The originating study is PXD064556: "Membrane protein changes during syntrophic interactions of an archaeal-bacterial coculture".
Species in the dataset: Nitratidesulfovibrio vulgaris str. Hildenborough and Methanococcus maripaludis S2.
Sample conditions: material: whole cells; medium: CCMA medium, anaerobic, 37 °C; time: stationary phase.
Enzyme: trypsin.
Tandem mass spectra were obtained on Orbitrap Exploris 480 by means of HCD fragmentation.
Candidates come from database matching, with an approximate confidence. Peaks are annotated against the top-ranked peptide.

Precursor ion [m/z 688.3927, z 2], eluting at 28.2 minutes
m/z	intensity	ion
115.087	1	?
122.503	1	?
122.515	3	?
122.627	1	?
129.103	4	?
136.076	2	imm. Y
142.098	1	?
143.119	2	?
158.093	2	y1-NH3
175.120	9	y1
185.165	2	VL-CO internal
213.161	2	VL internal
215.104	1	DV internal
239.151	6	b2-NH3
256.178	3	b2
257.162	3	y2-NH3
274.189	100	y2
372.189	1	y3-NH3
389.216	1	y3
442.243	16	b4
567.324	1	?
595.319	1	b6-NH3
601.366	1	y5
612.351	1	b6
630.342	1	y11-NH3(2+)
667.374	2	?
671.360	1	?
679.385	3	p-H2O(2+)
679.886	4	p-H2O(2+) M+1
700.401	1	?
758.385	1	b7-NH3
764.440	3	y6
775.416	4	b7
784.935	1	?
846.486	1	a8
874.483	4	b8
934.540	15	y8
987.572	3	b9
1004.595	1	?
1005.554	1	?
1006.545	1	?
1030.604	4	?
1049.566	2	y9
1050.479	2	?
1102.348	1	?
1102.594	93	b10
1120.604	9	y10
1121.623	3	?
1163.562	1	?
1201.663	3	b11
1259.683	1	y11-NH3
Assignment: VRADGLYVLDVR
Confidence: 99%
Next best: n/a
Molecular formula: C61H102N18O18
Precursor error: +6.5 ppm
Share of listed intensity explained: 90%
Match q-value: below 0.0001
Species: Methanococcus maripaludis